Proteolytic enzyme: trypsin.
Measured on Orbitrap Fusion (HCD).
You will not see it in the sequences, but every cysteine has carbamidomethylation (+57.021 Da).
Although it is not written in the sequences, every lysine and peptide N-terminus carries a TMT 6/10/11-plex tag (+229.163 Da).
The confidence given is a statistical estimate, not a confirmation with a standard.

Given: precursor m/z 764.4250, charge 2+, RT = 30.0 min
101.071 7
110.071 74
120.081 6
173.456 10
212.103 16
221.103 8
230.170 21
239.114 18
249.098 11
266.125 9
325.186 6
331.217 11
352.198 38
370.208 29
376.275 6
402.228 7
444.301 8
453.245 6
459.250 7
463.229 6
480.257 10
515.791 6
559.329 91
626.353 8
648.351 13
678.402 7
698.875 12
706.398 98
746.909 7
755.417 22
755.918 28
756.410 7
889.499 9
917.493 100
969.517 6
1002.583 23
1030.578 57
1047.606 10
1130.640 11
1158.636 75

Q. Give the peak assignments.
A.
370.208 → y3+ +HTL
969.517 → y8+
331.217 → b1+ +T
444.301 → b2+ +L
559.329 → b3+ +D
706.398 → b4+ +F
917.493 → b6+ +PN
1030.578 → b7+ +I
1158.636 → b8+ +Q
648.351 → b9++ +H
698.875 → b10++ +T
352.198 → y3-H2O+
480.257 → y4-H2O+
678.402 → a4+
889.499 → a6+
1002.583 → a7+
1130.640 → a8+
755.417 → parent-H2O++
212.103 → PN internal
221.103 → HT-H2O internal
239.114 → HT internal
266.125 → QH internal
325.186 → PNI internal
453.245 → PNIQ internal
101.071 → imm(Q)
110.071 → imm(H)
120.081 → imm(F)
230.170 → cleaved tag
755.918 → parent-H2O++ 13C

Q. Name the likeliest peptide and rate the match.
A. TLDFPNIQHTL (high)